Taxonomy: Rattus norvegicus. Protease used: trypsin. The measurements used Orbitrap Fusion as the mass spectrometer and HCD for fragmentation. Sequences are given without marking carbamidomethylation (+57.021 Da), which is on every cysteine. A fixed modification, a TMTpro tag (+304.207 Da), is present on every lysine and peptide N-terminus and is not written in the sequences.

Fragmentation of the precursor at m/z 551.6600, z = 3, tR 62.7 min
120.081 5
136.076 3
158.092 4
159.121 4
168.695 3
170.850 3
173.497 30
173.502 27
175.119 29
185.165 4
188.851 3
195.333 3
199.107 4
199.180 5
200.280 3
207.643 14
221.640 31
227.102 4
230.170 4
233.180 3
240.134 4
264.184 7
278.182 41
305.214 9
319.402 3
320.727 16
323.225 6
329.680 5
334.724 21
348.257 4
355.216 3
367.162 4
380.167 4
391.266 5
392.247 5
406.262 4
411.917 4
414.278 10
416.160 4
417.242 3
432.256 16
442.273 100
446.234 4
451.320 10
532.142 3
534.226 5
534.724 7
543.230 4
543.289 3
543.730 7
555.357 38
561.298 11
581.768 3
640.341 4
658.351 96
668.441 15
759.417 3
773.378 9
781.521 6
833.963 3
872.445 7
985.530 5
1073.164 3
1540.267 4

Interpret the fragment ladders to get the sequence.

Precursor m/z 551.6600 at 3+ works out to 1651.958 Da neutral mass.

Take water plus a proton (19.018) as the start and read the y series from the C-terminus:
y1 175.119: +156.101 = R
y 432.256: +257.137 = tentatively R + T, order unknown
y 561.298: +129.042 = E
y 658.351: +97.053 = P
y 773.378: +115.027 = D
y 872.445: +99.067 = V
y 985.530: +113.085 = L/I
What remains between the final y ion and the whole peptide (MH+)? 667.44 = a gap that this step does not resolve

Reading the b ions from the N-terminus, with a proton (1.007) as the start:
b1 442.273: +441.266 = H with the terminal +304.21
b2 555.357: +113.084 = L/I
b3 668.441: +113.084 = L/I
b4 781.521: +113.080 = L/I

That gives HLLLVDPE<257.137>R; these steps do not settle the rest. Read L as L or I.

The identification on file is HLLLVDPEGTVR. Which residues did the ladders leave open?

- GTV: calculated 257.138, observed 257.137
Calculated mass 1651.958 Da; observed 1651.958 Da.

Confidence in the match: very strong
Matched peaks:
158.092 → y1-17
175.119 → y1
199.107 → internal PE-28
221.640 → b1(2+)
227.102 → internal PE
278.182 → b2(2+)
305.214 → cleaved tag
329.680 → y6(2+)
334.724 → b3(2+)
391.266 → b4(2+)
414.278 → a1
432.256 → y4
442.273 → b1
543.289 → y5-18
555.357 → b2
561.298 → y5
640.341 → y6-18
658.351 → y6
668.441 → b3
773.378 → y7
781.521 → b4
872.445 → y8
985.530 → y9